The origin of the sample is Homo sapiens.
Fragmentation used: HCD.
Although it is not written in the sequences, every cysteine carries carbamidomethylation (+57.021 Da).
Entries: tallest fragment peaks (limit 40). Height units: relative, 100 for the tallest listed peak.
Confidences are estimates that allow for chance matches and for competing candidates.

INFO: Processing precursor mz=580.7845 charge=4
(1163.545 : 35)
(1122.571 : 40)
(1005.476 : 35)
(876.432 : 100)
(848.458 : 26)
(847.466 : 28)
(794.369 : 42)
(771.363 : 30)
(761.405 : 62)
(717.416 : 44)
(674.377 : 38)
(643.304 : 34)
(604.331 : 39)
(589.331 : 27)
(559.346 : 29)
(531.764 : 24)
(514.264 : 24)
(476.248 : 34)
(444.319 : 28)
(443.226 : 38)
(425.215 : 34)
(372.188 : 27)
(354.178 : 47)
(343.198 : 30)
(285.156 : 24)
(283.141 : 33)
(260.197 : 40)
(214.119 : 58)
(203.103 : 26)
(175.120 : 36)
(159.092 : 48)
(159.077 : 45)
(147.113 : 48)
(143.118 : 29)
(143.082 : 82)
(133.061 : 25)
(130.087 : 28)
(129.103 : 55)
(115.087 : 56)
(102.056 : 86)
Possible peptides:
1. AAAASAAEAGIATTGTEDSDDALLK | 99%
Elemental formula: C95H158N26O41; Precursor error: +0.5 ppm; Order taken from the database: A9-G10, I11-T14, G15-T16, A22-L23
Marked peaks:
| m/z | ion |
|---|---|
| 147.113 | y(1) |
| 260.197 | y(2) |
| 444.319 | y(4) |
| 559.346 | y(5) |
| 674.377 | y(6) |
| 761.405 | y(7) |
| 876.432 | y(8) |
| 1005.476 | y(9) |
| 1163.545 | y(11) |
| 143.082 | b(2) |
| 214.119 | b(3) |
| 285.156 | b(4) |
| 372.188 | b(5) |
| 443.226 | b(6) |
| 514.264 | b(7) |
| 643.304 | b(8) |
| 771.363 | b(10) |
| 129.103 | y(1)-H2O |
| 130.087 | y(1)-NH3 |
| 354.178 | b(5)-H2O |
| 425.215 | b(6)-H2O |
| 115.087 | a(2) |
| 159.077 | AS internal |
| 203.103 | TT internal |
| 343.198 | GIAT internal |
| 102.056 | Imm-E |
Likely also present: VEHLEEGPMIEQLSK (3+), giving y(5) 604.331, y(6) 717.416, b(7) 794.369, y(7) 848.458